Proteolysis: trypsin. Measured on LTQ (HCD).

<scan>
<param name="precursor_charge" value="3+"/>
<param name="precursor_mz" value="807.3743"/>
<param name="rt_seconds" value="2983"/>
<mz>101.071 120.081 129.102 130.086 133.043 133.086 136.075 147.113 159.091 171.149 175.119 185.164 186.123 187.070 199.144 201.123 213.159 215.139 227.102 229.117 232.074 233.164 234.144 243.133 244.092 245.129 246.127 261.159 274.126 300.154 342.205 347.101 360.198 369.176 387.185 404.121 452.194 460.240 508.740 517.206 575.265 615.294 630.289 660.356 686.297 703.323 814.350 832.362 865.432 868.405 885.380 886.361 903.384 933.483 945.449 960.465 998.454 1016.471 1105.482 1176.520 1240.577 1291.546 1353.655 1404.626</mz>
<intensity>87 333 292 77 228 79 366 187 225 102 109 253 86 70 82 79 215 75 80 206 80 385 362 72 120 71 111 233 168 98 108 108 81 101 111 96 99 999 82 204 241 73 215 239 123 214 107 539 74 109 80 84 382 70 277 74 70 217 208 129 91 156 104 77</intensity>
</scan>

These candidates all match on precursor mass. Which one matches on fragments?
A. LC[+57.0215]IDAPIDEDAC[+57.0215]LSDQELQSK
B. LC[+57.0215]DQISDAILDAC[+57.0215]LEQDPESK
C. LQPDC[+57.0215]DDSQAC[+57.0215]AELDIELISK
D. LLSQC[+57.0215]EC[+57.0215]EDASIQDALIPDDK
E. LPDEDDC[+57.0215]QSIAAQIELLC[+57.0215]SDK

B (LC[+57.0215]DQISDAILDAC[+57.0215]LEQDPESK). The b and y ions that match come to 3 for A, 14 for B, 2 for C, 1 for D and 3 for E.

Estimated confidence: very strong, 99%
Assignments:
460.240 y4
903.384 b8
234.144 y2
129.102 y1-H2O
945.449 y8
575.265 y5
133.043 imm C(cam)
1016.471 b9
630.289 b5
703.323 y6
1105.482 y9
229.117 internal-LD
517.206 b4
147.113 y1
1291.546 y11
1176.520 y10
686.297 y6-NH3
244.092 internal-DQ
246.127 a2
387.185 internal-ISDA
347.101 internal-DAC[+57.0215]
300.154 internal-DAI
404.121 internal-C[+57.0215]DQ
101.071 imm Q
886.361 b8-NH3
232.074 internal-AC[+57.0215]
227.102 internal-PE
885.380 b8-H2O
201.123 internal-IS
130.086 y1-NH3
1404.626 y12
215.139 internal-LE-CO
243.133 internal-LE
187.070 internal-DA
998.454 b9-H2O